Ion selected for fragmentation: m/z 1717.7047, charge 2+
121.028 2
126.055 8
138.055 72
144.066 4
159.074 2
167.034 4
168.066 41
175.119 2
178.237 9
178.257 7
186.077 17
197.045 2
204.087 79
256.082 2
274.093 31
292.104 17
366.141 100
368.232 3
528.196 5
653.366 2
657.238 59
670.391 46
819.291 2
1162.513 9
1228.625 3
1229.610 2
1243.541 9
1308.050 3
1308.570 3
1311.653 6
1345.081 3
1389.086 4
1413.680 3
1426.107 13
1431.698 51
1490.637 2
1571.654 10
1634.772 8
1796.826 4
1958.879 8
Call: EN(HexNAc4Hex5NeuAc2)ISDPTSPLR isolated at M+1 90%
Mods: an N-glycan of composition HexNAc4Hex5NeuAc2 on N2 | Chemical formula: C135H221N21O81 | Calculated mass: 3432.3820 Da | Matched intensity: 84% | Bonds covered: 2 of 10 | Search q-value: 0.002 | From protein: Immunoglobulin J chain (JCHAIN, P01591) | Location: 70-80 | Residues whose order the peaks leave open: E1-D5, P6-L10
Assignments:
138.055,oxonium HexNAc fragment
144.066,oxonium HexNAc fragment
168.066,oxonium HexNAc-2H2O
175.119,y1
186.077,oxonium HexNAc-H2O
204.087,oxonium HexNAc
274.093,oxonium NeuAc-H2O
292.104,oxonium NeuAc
366.141,oxonium HexHexNAc
368.232,y3-NH3
528.196,oxonium Hex2HexNAc
653.366,y6-NH3
657.238,oxonium HexHexNAcNeuAc
670.391,y6
1228.625,Y0
1431.698,Y1
1634.772,Y2
1796.826,Y3
1958.879,Y4

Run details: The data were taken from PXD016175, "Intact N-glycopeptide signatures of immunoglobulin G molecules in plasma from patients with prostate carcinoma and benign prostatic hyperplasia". The sample was obtained from Homo sapiens. Sample details: material: blood plasma, purified IgG; clinical group: prostate carcinoma; extract: HILIC N-glycopeptide enrichment. Protease: trypsin. The instrument in this experiment was Orbitrap Fusion Lumos; ions were fragmented by HCD.